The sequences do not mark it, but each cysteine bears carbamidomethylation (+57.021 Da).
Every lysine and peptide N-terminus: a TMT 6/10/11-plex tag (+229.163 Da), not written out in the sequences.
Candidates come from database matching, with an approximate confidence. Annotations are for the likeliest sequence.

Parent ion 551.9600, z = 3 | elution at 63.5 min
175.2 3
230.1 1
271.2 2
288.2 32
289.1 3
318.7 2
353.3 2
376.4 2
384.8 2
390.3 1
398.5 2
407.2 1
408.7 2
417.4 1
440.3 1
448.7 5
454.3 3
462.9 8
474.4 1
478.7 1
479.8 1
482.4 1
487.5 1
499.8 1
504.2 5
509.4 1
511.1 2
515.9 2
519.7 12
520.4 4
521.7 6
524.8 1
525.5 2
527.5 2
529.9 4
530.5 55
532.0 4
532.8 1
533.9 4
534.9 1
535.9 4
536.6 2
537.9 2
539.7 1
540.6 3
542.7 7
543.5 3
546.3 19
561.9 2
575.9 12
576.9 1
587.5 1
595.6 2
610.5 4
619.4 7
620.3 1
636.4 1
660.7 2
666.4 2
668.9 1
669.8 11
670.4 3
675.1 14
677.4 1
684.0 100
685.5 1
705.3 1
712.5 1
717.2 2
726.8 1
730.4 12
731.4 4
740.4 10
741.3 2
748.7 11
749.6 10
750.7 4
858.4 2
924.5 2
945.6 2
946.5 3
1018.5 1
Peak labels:
175.2: y1
288.2: y2
504.2: y4
730.4: y6
462.9: b5++
575.9: b7++
684.0: b9++
740.4: b10++
271.2: y2-NH3
675.1: b9-H2O++
546.3: p-H2O+++
731.4: y6 13C
Leading candidate: RLHCQPESELR
Confidence: 99%
Modified residues: only the fixed ones
Chemical formula: C66[13C]4H117N22[15N]O21S
Calculated mass: 1652.8620 Da
Intensity explained: 47%
Cleavages seen: 4 of 10
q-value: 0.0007
Protein's organism: Rattus norvegicus
Precursor neutral mass: 1652.858 Da

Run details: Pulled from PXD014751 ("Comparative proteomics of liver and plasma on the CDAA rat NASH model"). Organism: Rattus norvegicus. Recorded for this sample: strain: Han Wistar (RjHan:WI); time: 12 weeks on diet; diet: CDAA and CSAA animals mixed in one TMT plex. Digestion: trypsin. Note that the data were acquired on Orbitrap Fusion Lumos with CID fragmentation. Low-resolution MS/MS; allow 0.5 m/z on fragment masses.